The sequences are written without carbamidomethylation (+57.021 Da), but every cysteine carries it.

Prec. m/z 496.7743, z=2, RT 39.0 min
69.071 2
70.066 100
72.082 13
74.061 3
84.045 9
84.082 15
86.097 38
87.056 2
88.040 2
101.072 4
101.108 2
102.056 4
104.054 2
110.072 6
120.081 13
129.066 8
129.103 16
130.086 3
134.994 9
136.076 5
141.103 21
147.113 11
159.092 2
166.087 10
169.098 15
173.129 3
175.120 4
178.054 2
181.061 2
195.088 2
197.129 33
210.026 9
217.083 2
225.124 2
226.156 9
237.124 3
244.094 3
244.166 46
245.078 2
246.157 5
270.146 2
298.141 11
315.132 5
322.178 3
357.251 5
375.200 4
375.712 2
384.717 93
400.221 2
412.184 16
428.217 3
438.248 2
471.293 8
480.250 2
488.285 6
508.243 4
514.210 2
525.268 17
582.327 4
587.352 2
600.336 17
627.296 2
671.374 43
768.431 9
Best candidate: (pyro)-QIPAENLPK (prob. 99%)
Elemental formula: C45H73N11O14
Calculated monoisotopic mass: 991.5338 Da
Mass error: +0.2 ppm
Explained intensity: 81%
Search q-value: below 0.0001
Source protein: CRAL-TRIO domain-containing protein (FUG_LOCUS296808, A0A2H3H1N8)
Residues: 252-260
Neutral mass: 991.534 Da
Order not shown by the fragments: Q1-I2
Fragment annotation: imm P = 70.066 | a1+ = 84.045 | imm K-NH3 = 84.082 | imm L/I = 86.097 | imm N = 87.056 | imm Q = 101.072 | imm K = 101.108 | imm E = 102.056 | y1-H2O+ = 129.103 | y1-NH3+ = 130.086 | int. PA-CO = 141.103 | y1+ = 147.113 | int. PA = 169.098 | a2+ = 197.129 | b2+ = 225.124 | y2-H2O+ = 226.156 | int. EN = 244.094 | y2+ = 244.166 | int. PAE = 298.141 | int. AEN = 315.132 | b3+ = 322.178 | y3+ = 357.251 | b4-H2O+ = 375.200 | y7-H2O++ = 375.712 | y7++ = 384.717 | int. PAEN = 412.184 | int. AENL = 428.217 | y4+ = 471.293 | int. PAENL = 525.268 | y5-H2O+ = 582.327 | y5+ = 600.336 | y6+ = 671.374 | y7+ = 768.431

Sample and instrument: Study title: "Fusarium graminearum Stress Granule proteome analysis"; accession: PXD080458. Species: Fusarium graminearum. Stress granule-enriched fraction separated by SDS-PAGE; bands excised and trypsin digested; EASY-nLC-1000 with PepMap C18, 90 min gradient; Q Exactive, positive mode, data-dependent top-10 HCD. Recorded for this sample: extract: stress granule-enriched fraction. The protein sample was treated with trypsin for digestion. Acquisition was done on Q Exactive.